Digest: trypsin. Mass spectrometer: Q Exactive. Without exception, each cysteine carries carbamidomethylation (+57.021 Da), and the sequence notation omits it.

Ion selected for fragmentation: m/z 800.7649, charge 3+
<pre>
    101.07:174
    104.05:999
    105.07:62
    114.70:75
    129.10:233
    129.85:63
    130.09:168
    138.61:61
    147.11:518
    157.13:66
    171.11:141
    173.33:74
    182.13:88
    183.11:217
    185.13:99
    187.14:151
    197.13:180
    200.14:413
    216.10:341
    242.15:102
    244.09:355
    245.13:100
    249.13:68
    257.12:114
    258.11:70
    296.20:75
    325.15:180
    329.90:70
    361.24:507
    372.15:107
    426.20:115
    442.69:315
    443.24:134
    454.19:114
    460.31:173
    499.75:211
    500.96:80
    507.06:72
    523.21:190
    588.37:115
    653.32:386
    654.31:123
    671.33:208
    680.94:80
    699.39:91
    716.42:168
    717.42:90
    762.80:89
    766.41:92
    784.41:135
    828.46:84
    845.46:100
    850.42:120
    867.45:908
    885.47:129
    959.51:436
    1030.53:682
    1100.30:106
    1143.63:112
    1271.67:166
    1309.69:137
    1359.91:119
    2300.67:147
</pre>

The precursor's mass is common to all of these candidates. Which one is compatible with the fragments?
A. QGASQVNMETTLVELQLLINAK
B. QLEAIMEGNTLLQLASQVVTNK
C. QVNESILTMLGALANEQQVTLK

C, namely QVNESILTMLGALANEQQVTLK.

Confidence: almost certain
Peak assignments: y1 147.11 | y3 361.24 | y4 460.31 | y5 588.37 | y6 716.42 | y7 845.46 | y8 959.51 | y9 1030.53 | y10 1143.63 | y12 1271.67 | b6 671.33 | b7 784.41 | b8 885.47 | y1-18 129.10 | y1-17 130.09 | y6-17 699.39 | y7-17 828.46 | b3-17 325.15 | b4-17 454.19 | b6-18 653.32 | b6-17 654.31 | b7-18 766.41 | b8-18 867.45 | a1 101.07 | a2 200.14 | internal AL-28 157.13 | internal LG 171.11 | internal AL 185.13 | internal NE-28 216.10 | internal LGA 242.15 | internal NE 244.09 | internal ML 245.13 | internal QQ 257.12 | internal EQ 258.11 | internal NEQ 372.15 | immonium M 104.05